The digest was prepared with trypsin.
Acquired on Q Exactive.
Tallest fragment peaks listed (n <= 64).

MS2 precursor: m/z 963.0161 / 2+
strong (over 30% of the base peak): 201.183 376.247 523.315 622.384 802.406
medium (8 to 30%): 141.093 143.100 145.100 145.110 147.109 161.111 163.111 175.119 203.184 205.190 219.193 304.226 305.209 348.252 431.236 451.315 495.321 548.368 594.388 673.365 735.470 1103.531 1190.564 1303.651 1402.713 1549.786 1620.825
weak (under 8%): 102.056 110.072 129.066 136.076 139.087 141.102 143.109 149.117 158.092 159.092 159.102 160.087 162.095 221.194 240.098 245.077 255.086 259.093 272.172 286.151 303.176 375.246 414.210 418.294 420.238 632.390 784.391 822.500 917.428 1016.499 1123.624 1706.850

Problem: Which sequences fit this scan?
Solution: (+304.21)-AFVLSSVDELEQQR, 99%

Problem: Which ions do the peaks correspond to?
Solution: E immonium (102.056), y(1)-NH3 (158.092), y(1) (175.119), internal-DE (245.077), y(2)-NH3 (286.151), y(2) (303.176), a(1) (348.252), b(1) (376.247), y(3)-NH3 (414.210), y(3) (431.236), a(2) (495.321), b(2) (523.315), a(3) (594.388), b(3) (622.384), y(5) (673.365), b(4) (735.470), y(6)-H2O (784.391), y(6) (802.406), b(5) (822.500), y(7) (917.428), y(8) (1016.499), y(9) (1103.531), b(8) (1123.624), y(10) (1190.564), y(11) (1303.651), y(12) (1402.713), y(13) (1549.786)

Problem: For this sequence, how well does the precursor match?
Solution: Calculated m/z 963.0177 implies an error of -1.7 ppm.

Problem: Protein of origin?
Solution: von Willebrand factor (VWF, P04275), residues 1437 to 1450.

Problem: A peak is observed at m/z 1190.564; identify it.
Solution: The annotation at m/z 1190.564 is y(10), which stands for the last 10 residues (SSVDELEQQR), charge 1+.